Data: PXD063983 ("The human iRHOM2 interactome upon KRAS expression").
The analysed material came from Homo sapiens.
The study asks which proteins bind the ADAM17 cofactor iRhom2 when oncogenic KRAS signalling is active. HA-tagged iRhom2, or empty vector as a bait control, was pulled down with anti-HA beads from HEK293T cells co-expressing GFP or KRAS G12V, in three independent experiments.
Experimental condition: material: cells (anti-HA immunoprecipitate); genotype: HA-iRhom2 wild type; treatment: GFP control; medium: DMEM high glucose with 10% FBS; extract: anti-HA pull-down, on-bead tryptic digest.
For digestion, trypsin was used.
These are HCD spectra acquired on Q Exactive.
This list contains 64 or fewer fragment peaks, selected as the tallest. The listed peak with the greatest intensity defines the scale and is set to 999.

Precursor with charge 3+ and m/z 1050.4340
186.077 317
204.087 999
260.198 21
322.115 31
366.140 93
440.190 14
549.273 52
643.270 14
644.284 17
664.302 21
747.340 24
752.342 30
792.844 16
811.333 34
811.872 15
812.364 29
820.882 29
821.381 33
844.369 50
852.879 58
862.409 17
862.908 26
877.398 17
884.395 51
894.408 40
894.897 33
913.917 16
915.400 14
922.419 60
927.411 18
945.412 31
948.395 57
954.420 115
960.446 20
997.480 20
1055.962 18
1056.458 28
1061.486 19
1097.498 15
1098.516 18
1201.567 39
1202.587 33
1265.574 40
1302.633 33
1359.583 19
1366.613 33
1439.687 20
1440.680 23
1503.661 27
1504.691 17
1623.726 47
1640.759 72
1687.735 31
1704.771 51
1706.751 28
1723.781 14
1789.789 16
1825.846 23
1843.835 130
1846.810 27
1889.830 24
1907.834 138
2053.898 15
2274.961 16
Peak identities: 260.20 is y2 +IK, 549.27 is y4 +C(cam)E, 664.30 is y5 +D, 811.33 is y6 +M(ox), 948.40 is y7 +H, 1061.49 is y8 +L, 1265.57 is y10 +GF, 1366.61 is y11 +T, 1503.66 is y12 +H, 752.34 is y12++, 440.19 is b4, 644.28 is b6 +GF, 894.41 is b8 +LH, 747.34 is y6-CH4SO, 884.40 is y7-CH4SO, 997.48 is y8-CH4SO, 1201.57 is y10-CH4SO, 1439.69 is y12-CH4SO, 322.12 is b3-NH3, 877.40 is b8-NH3, 186.08 is HexNAc-H2O, 204.09 is HexNAc, 366.14 is HexHexNAc, 852.88 is Y0++, 954.42 is Y1++, 1055.96 is Y2++, 1704.77 is Y0, 1907.83 is Y1, 2053.90 is Y1+Fuc, 1056.46 is Y2++ isotope, 1440.68 is y12-CH4SO isotope
Leading candidate: SN(HexNAc4Hex3Fuc1)HTGFLHM(ox)DC(cam)EIK, probable, 90%
Theoretical neutral mass: 3148.2734 Da; Error: +2.1 ppm; Share of listed intensity explained: 71%; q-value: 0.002; Taxon: Homo sapiens; Observed mass: 3148.280 Da; Order taken from the database: S1-N2, G5-F6, C11-E12, I13-K14